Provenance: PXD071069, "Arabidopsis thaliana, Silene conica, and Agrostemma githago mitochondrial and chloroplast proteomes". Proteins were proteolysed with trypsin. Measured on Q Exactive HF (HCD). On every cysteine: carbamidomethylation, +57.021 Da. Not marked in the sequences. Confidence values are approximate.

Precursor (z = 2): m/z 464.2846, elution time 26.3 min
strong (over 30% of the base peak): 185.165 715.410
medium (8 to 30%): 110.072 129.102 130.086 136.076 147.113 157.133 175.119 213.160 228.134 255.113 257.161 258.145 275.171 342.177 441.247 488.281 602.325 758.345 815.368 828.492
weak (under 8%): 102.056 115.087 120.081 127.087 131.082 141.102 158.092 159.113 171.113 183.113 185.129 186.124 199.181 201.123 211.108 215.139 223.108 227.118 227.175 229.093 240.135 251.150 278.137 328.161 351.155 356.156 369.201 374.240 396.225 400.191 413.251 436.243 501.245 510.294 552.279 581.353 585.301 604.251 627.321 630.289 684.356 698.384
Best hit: VILNNVQK
Conf.: secure, 99%
Next best: nothing close
Molecular formula: C41H74N12O12; Theoretical neutral mass: 926.5549 Da; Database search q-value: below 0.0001; Neutral mass: 926.555 Da; Order taken from the database: none
Peak annotations:
  129.102 y1-H2O
  130.086 y1-NH3
  147.113 y1
  185.165 a2
  199.181 int. IL-CO
  213.160 b2
  227.175 int. IL
  228.134 int. LN
  229.093 int. NN
  257.161 y2-H2O
  258.145 y2-NH3
  275.171 y2
  328.161 int. NNV
  342.177 int. LNN
  374.240 y3
  441.247 int. LNNV
  488.281 y4
  585.301 y5-NH3
  602.325 y5
  698.384 y6-NH3
  715.410 y6
  828.492 y7